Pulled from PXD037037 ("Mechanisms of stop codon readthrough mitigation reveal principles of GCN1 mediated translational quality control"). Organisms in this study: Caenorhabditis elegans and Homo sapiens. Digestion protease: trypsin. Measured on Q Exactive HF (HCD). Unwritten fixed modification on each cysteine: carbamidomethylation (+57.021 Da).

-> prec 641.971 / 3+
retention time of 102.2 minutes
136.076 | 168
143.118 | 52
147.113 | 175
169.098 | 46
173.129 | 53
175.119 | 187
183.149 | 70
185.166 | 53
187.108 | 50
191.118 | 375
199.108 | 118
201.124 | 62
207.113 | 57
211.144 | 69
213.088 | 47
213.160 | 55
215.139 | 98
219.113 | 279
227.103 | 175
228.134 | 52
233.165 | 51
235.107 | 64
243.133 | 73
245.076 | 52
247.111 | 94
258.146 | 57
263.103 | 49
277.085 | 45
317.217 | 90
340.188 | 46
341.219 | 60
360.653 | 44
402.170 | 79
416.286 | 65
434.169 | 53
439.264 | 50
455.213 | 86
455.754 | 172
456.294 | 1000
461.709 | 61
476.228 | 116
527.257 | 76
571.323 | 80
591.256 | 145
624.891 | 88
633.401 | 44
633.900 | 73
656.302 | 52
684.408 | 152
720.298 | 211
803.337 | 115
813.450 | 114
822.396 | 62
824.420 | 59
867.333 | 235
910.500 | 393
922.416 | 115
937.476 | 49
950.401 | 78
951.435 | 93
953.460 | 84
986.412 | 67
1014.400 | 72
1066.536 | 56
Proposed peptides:
1. RTAM(+15.99)DEM(+15.99)FPELDPAIR (near certain)
Molecular formula: C81H130N22O28S2
Theoretical neutral mass: 1922.8866 Da
Matched intensity: 59%
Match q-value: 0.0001
Source protein: Dynein regulatory complex subunit 4 (CELE_Y18D10A.11, Q9XW20)
Position in protein: 201-216
Taxon: Caenorhabditis elegans
Observed mass: 1922.891 Da
Fragment annotation: y1 = 175.119, y4 = 456.294, y5 = 571.323, y6 = 684.408, y7 = 813.450, y8 = 910.500, y8^2 = 455.754, b4 = 476.228, b5 = 591.256, b6 = 720.298, b6^2 = 360.653, b7 = 867.333, b7^2 = 434.169, b8 = 1014.400, y4-NH3 = 439.264, b5-CH4SO = 527.257, b6-CH4SO = 656.302, b7-CH4SO = 803.337, b8-CH4SO = 950.401, a8 = 986.412, internal PA = 169.098, internal PE-CO = 199.108, internal DP = 213.088, internal EL-CO = 215.139, internal PE = 227.103, internal EL = 243.133, internal DE = 245.076, internal EM(+15.99) = 277.085, internal PEL = 340.188, internal PELD = 455.213